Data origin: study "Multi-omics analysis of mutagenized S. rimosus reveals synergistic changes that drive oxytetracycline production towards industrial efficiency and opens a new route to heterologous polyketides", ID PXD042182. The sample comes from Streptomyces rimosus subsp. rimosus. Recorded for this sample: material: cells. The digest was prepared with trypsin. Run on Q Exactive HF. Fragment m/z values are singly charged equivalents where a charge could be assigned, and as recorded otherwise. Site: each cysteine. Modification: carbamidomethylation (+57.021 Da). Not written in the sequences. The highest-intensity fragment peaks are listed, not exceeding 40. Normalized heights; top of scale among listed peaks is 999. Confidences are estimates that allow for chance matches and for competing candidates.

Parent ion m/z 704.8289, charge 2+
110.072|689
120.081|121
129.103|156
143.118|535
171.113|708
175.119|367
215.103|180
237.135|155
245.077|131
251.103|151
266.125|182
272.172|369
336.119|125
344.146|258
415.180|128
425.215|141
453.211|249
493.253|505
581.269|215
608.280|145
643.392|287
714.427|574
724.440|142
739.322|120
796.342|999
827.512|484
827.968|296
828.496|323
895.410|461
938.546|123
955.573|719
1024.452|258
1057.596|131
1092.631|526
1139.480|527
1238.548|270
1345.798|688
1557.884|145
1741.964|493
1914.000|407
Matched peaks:
120.081	immonium F
143.118	a2
171.113	b2
175.119	y1
344.146	internal VDE
493.253	y4
608.280	y5
739.322	y6
796.342	y7
895.410	y8
1024.452	y9
1139.480	y10
1238.548	y11
Sequence: AVVDEVGMDGFNR (99%)
PTMs: none
Molecular formula: C59H93N17O21S
Calculated monoisotopic mass: 1407.6453 Da
Matched intensity: 39%
Backbone bonds with an ion: 9 of 12
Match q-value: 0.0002
Species: Streptomyces rimosus
Precursor neutral mass: 1407.643 Da